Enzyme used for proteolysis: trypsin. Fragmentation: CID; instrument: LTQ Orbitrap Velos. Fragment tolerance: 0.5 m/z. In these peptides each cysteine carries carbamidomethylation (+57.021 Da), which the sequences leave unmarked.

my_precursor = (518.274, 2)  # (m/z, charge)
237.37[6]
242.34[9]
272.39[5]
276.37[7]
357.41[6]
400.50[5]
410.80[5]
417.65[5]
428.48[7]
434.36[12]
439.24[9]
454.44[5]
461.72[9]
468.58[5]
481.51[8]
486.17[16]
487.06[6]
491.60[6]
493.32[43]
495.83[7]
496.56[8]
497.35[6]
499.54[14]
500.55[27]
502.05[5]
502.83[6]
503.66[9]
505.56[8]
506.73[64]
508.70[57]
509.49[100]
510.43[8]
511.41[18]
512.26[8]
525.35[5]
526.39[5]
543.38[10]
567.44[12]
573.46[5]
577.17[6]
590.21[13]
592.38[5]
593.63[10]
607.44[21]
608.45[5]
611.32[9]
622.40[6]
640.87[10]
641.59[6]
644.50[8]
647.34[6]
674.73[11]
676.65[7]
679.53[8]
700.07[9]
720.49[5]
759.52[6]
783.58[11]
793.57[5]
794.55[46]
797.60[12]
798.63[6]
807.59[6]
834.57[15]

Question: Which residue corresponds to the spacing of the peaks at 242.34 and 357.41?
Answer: It works out to 115.07, which fits aspartate (D) (residue mass 115.03).

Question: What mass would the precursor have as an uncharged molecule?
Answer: The expression (m/z − 1.00728) × 2 evaluates to 1034.533 Da.

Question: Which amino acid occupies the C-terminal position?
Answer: Lysine (K).

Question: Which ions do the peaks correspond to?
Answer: 493.32 y4, 592.38 y5, 679.53 y6, 794.55 y7, 242.34 b2, 357.41 b3, 543.38 b5, 525.35 b5-H2O, 622.40 b6-H2O, 509.49 precursor-H2O 2+

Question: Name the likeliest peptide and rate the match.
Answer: LQDSVPENK(+6) - near certain

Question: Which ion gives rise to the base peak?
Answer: For m/z 509.49, the assignment is precursor-H2O 2+: the whole peptide after loss of water.

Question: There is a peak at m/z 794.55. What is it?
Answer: The m/z 794.55 peak is y7, meaning the last 7 residues (DSVPENK), charge 1+.